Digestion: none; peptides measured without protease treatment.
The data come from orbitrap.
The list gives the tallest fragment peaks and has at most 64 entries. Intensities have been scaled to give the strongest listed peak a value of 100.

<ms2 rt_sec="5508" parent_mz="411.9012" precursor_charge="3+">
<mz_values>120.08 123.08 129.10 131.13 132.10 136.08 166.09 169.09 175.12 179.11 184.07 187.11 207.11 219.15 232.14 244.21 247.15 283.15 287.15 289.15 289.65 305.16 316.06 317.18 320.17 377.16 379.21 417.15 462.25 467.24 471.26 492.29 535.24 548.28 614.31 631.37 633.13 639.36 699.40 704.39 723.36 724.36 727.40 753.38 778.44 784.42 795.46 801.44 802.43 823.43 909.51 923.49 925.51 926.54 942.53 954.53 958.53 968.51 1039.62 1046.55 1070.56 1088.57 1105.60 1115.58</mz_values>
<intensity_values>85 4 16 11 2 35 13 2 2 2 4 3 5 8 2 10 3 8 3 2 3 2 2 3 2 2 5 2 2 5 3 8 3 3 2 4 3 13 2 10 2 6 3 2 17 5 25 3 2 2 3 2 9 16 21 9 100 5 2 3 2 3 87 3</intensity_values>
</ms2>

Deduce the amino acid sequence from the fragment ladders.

From precursor m/z 411.9012 and charge 3+, the neutral mass comes to 1232.682 Da.

y series read C-terminus first; origin at water plus a proton (19.018):
y1 166.09: +147.07 = F
y3 379.21: +213.12 = a gap (could be G + R, or N + V, in either order)
y4 492.29: +113.08 = L/I
y5 639.36: +147.07 = F
y6 795.46: +156.10 = R
y7 942.53: +147.07 = F
y8 1105.60: +163.07 = Y
MH+ exceeds the last y ion by 128.09, corresponding to K

Together the steps give KYFRFL[gap 213.12]F, with each open stretch written as its mass. Read L as L or I.

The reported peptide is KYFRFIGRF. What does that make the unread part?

The gap of 213.12 is GR, calculated 213.123.
The whole peptide comes to 1232.682 Da, against 1232.682 measured.

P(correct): 99%
Assigned peaks:
166.09,y1 +F
379.21,y3 +GR
492.29,y4 +I
639.36,y5 +F
795.46,y6 +R
942.53,y7 +F
1105.60,y8 +Y
305.16,y2-NH3
778.44,y6-NH3
925.51,y7-NH3
1088.57,y8-NH3
467.24,internal YFR
614.31,internal YFRF
120.08,imm. F
136.08,imm. Y